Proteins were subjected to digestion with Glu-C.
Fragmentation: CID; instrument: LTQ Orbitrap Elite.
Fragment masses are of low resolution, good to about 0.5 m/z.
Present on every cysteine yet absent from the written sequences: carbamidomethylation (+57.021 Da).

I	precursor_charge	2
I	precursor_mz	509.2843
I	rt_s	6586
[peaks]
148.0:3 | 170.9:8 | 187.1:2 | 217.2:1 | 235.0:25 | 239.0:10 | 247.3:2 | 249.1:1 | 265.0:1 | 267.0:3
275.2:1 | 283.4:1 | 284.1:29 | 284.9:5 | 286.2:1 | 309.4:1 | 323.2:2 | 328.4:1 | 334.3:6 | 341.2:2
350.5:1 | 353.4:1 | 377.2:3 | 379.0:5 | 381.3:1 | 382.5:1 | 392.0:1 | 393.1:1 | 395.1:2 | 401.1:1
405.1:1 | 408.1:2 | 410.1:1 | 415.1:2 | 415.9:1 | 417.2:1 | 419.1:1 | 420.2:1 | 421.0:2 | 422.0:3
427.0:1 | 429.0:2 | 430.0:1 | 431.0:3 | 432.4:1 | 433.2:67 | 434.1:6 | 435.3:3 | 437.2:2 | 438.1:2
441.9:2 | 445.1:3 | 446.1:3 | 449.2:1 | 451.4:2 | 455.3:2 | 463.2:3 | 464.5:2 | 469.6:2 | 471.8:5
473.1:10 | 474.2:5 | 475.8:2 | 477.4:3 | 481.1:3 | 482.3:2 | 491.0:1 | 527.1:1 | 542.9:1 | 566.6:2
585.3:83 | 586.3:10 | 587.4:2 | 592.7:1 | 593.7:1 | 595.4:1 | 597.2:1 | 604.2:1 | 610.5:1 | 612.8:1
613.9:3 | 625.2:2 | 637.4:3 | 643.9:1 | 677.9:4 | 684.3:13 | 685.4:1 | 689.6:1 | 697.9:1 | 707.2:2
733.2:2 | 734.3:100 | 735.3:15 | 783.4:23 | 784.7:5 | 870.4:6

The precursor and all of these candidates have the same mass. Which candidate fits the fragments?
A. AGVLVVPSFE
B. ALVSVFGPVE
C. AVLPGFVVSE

Which one? C, AVLPGFVVSE.

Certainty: 99%
Labelled peaks:
148.0 → y1
235.0 → y2
334.3 → y3
433.2 → y4
734.3 → y7
170.9 → b2
284.1 → b3
438.1 → b5
585.3 → b6
684.3 → b7
783.4 → b8
870.4 → b9
415.1 → y4-H2O
434.1 → y4 13C
586.3 → b6 13C
685.4 → b7 13C
735.3 → y7 13C